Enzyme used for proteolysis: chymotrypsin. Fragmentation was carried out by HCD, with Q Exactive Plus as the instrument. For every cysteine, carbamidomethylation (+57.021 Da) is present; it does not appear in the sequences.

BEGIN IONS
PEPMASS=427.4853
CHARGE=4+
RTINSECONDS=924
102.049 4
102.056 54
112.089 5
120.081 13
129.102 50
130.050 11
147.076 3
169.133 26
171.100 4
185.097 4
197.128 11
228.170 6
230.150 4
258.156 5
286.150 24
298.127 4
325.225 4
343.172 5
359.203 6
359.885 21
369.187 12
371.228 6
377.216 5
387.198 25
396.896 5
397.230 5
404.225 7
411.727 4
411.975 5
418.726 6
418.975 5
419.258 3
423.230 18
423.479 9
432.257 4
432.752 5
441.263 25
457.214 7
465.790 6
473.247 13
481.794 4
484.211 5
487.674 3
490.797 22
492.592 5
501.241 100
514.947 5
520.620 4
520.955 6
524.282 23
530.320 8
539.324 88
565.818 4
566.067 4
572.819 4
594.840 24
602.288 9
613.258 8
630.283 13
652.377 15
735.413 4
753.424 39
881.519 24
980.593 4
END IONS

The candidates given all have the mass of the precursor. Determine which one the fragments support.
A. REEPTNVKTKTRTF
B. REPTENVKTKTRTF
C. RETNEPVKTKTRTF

C. Matched ions (b and y): 10 for A, 10 for B and 15 for C.

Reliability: very high
Matched peaks: y3+ (423.230), y4+ (524.282), y5+ (652.377), y6+ (753.424), y6++ (377.216), y7+ (881.519), y7++ (441.263), y8+ (980.593), y8++ (490.797), y9++ (539.324), y9+++ (359.885), b2+ (286.150), b3+ (387.198), b4+ (501.241), b5+ (630.283), y6-H2O+ (735.413), y7-H2O++ (432.257), y7-NH3++ (432.752), y8-H2O++ (481.794), y9-H2O++ (530.320), y10-H2O++ (594.840), b3-H2O+ (369.187), b3-H2O++ (185.097), b4-NH3+ (484.211), b5-NH3+ (613.258), a2+ (258.156), a3+ (359.203), a4+ (473.247), a5+ (602.288), internal PV-CO (169.133), internal PV (197.128), internal VK (228.170), internal KT (230.150), internal PVK (325.225), imm F (120.081)